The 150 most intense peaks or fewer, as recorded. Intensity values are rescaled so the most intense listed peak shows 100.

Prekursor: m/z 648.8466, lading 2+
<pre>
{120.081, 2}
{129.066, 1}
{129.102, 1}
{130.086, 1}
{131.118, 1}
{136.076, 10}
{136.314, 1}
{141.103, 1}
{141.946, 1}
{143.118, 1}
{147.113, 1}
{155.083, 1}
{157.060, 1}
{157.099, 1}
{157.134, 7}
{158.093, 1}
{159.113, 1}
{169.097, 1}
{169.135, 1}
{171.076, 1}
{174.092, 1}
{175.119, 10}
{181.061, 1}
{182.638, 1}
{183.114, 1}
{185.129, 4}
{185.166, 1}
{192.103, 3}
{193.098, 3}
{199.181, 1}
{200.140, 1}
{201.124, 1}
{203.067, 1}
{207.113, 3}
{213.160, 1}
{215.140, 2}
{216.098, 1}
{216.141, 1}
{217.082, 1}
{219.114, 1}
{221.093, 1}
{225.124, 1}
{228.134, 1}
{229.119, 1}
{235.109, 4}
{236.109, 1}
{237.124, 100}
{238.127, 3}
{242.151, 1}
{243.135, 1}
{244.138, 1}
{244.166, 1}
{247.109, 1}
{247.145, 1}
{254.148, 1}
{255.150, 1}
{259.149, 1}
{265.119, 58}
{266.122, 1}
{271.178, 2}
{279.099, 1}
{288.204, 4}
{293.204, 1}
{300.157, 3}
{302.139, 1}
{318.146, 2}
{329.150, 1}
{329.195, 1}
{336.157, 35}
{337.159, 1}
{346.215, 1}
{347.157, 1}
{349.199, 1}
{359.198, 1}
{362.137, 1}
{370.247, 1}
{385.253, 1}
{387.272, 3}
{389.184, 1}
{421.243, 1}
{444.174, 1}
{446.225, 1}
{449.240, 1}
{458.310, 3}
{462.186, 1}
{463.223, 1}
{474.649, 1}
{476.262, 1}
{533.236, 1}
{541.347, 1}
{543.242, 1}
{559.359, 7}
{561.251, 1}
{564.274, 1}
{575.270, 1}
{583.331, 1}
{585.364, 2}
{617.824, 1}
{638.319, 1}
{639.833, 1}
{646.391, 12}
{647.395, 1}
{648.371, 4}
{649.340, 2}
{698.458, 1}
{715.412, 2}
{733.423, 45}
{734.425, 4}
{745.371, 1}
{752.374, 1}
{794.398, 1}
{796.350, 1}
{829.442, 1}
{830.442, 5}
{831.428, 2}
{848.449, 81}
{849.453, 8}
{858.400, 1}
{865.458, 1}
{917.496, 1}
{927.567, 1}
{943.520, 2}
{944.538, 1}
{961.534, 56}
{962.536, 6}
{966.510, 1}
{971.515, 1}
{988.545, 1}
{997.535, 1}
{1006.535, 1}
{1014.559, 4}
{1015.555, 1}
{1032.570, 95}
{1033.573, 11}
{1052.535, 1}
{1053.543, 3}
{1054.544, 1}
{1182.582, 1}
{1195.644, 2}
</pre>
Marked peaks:
* 733.423 = y6
* 848.449 = y7
* 961.534 = y8
* 1032.570 = y9
* 1195.644 = y10
* 265.119 = b2
* 336.157 = b3
* 449.240 = b4
* 830.442 = y7-H2O
* 831.428 = y7-NH3
* 943.520 = y8-H2O
* 1014.559 = y9-H2O
* 318.146 = b3-H2O
* 237.124 = a2
* 421.243 = a4
* 639.833 = p-H2O 2+
* 120.081 = immonium F
* 136.076 = immonium Y
* 238.127 = a2 isotope
* 266.122 = b2 isotope
* 337.159 = b3 isotope
* 734.425 = y6 isotope
* 849.453 = y7 isotope
* 962.536 = y8 isotope
* 1015.555 = y9-H2O isotope
* 1033.573 = y9 isotope
Candidates, best first:
1) TYAIDRQFLLG, probable, 90%
Mods: none; Chemical formula: C60H93N15O17; Intensity explained: 79%; Bonds covered: 5 of 10; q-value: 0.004; Neutral mass: 1295.679 Da

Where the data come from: For digestion, trypsin was used. Instrument = Orbitrap Fusion Lumos.